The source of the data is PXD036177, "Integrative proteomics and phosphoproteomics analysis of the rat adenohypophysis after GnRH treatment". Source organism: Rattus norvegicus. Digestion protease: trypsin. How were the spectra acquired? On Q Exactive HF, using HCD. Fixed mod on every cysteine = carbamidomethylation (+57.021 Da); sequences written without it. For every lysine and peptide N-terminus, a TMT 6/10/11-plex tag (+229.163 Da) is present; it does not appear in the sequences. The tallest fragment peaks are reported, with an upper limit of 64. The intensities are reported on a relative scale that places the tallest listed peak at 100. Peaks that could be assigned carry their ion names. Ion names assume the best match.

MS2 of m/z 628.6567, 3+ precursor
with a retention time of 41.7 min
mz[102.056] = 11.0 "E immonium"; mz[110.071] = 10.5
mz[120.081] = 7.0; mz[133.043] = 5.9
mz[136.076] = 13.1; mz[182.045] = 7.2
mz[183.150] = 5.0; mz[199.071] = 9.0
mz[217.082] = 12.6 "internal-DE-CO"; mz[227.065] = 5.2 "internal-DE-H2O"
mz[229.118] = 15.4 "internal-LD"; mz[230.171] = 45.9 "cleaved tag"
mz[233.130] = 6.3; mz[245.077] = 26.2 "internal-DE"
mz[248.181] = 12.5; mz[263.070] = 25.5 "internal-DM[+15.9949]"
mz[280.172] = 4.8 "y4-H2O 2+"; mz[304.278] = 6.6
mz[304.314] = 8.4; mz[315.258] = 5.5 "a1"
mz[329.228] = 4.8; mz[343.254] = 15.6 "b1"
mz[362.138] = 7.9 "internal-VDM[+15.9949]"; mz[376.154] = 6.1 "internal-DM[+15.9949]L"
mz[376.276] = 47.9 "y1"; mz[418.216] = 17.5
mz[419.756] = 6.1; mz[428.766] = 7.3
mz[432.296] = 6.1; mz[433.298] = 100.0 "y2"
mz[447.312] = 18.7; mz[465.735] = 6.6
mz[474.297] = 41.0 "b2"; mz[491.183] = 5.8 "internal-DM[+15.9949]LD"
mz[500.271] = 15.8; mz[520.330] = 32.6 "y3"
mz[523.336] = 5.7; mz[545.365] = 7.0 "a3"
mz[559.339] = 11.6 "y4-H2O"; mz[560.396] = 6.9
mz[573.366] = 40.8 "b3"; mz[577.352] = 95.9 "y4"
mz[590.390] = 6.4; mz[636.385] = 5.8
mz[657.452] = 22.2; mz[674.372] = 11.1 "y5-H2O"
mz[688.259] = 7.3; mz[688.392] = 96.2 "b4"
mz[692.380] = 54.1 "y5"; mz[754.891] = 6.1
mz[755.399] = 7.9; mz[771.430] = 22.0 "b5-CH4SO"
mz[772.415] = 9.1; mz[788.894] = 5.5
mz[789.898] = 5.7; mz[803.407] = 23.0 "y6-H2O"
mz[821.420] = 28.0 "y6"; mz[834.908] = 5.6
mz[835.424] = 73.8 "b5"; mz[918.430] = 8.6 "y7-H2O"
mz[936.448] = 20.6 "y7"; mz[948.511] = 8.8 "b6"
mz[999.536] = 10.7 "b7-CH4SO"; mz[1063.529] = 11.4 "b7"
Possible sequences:
- IMVDM[+15.9949]LDEDGSGK (prob. 99%)
Modified residues: oxidation on M5
Error: +3.2 ppm
Bonds covered: 12 of 12
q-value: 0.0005
Taxon: Rattus norvegicus
Neutral mass: 1882.948 Da
Order taken from the database: none